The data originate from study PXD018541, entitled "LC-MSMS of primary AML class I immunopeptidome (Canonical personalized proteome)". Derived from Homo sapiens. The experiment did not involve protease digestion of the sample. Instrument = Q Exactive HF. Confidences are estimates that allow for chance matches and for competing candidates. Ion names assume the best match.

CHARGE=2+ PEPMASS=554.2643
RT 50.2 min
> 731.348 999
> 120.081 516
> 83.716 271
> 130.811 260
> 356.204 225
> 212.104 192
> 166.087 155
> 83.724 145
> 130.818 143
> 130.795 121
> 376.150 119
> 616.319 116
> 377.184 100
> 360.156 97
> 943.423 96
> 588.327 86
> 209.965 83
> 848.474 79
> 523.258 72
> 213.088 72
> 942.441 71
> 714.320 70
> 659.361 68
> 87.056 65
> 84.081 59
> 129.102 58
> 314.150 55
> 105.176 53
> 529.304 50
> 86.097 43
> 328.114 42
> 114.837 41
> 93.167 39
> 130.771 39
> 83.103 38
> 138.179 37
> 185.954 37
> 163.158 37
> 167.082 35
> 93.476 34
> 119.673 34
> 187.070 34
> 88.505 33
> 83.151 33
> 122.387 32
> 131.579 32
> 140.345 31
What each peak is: 166.087 -> y1; 377.184 -> y3; 356.204 -> b3; 616.319 -> b5; 731.348 -> b6; 942.441 -> b8; 360.156 -> y3-NH3; 714.320 -> b6-NH3; 588.327 -> a5; 212.104 -> internal-PN; 213.088 -> internal-DP; 376.150 -> internal-PYD; 87.056 -> imm(N); 120.081 -> imm(F)
Likeliest peptide: RAQPYDPNF
Estimated confidence: 0.95
Other possibilities: n/a
Elemental formula: C50H70N14O15
Error: -0.4 ppm
Matched intensity: 56%
Bonds covered: 4 of 8
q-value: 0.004
Protein: Heterogeneous nuclear ribonucleoprotein K (HNRNPK, P61978)
Residues: 221-229
Species: Homo sapiens
Order taken from the database: R1-Q3, P4-Y5, P7-N8